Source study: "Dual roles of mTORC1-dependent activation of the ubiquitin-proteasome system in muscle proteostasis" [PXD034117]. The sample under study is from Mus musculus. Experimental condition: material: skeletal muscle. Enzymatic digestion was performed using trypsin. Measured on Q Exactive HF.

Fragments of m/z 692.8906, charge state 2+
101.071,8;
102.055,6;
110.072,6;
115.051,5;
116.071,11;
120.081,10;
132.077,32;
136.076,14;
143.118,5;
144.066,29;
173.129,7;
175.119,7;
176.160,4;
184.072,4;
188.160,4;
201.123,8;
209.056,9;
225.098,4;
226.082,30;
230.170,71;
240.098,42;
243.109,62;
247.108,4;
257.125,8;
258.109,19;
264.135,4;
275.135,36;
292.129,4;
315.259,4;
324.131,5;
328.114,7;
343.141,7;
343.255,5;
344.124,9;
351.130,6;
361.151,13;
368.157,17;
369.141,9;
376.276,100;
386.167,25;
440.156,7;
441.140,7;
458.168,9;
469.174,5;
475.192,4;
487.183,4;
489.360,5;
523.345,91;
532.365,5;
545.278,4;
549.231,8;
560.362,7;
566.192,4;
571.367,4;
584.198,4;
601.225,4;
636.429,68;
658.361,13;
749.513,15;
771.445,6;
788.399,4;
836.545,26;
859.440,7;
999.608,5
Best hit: (ac)-TNQYSILFK(tmt)
How sure: 99%
Close rivals: -
Calculated mass: 1383.7601 Da | Precursor mass error: +4.7 ppm | Share of listed intensity explained: 67% | Cleavages seen: 8 of 8 | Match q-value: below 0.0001 | Source protein: Superkiller complex protein 8 (Skic8, Q9ERF3) | Position in protein: 2-10 | Taxon: Mus musculus | Neutral mass: 1383.767 Da | Order not shown by the fragments: none
Peaks accounted for:
101.071,8 = immonium Q;
102.055,6 = ?;
110.072,6 = ?;
115.051,5 = ?;
116.071,11 = a(1)+;
120.081,10 = immonium F;
132.077,32 = ?;
136.076,14 = immonium Y;
143.118,5 = ?;
144.066,29 = b(1)+;
173.129,7 = int(SI-CO);
175.119,7 = ?;
176.160,4 = ?;
184.072,4 = ?;
188.160,4 = ?;
201.123,8 = int(SI);
209.056,9 = ?;
225.098,4 = ?;
226.082,30 = ?;
230.170,71 = cleaved tag;
240.098,42 = b(2)-H2O+;
243.109,62 = int(NQ);
247.108,4 = ?;
257.125,8 = ?;
258.109,19 = b(2)+;
264.135,4 = int(QY-CO);
275.135,36 = ?;
292.129,4 = int(QY);
315.259,4 = ?;
324.131,5 = ?;
328.114,7 = ?;
343.141,7 = ?;
343.255,5 = ?;
344.124,9 = ?;
351.130,6 = ?;
361.151,13 = ?;
368.157,17 = b(3)-H2O+;
369.141,9 = b(3)-NH3+;
376.276,100 = y(1)+;
386.167,25 = b(3)+;
440.156,7 = ?;
441.140,7 = ?;
458.168,9 = ?;
469.174,5 = ?;
475.192,4 = ?;
487.183,4 = ?;
489.360,5 = ?;
523.345,91 = y(2)+;
532.365,5 = ?;
545.278,4 = ?;
549.231,8 = b(4)+;
560.362,7 = ?;
566.192,4 = ?;
571.367,4 = ?;
584.198,4 = ?;
601.225,4 = ?;
636.429,68 = y(3)+;
658.361,13 = ?;
749.513,15 = y(4)+;
771.445,6 = ?;
788.399,4 = ?;
836.545,26 = y(5)+;
859.440,7 = ?;
999.608,5 = y(6)+